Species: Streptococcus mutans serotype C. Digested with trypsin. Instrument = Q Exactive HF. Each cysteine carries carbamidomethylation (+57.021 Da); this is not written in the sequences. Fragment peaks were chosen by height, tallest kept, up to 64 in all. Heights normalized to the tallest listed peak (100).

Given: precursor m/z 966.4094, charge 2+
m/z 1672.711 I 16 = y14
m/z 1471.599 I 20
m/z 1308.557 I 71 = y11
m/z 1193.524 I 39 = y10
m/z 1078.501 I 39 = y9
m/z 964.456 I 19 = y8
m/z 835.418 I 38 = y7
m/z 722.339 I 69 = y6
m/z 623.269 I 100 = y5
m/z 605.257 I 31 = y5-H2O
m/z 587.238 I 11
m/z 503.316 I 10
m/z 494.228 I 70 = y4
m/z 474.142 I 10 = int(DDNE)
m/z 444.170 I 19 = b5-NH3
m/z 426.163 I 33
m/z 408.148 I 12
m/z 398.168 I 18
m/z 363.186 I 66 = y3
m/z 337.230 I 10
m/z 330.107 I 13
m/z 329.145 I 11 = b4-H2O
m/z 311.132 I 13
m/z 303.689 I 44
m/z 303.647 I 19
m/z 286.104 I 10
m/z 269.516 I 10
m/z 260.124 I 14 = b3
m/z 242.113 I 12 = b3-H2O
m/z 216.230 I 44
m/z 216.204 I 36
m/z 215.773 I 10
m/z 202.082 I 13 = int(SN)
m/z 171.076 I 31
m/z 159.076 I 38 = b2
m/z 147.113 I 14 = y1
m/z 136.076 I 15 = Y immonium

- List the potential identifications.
  TGTSNYDDNELVEMSEK
Certainty: very strong

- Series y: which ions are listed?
  y1, y3, y4, y5, y6, y7, y8, y9, y10, y11 and y14.

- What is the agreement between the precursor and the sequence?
  Computed m/z 966.4124, giving -3.1 ppm error.

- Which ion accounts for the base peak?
  That's y5 at m/z 623.269, in other words the last 5 residues (EMSEK), charge 1+.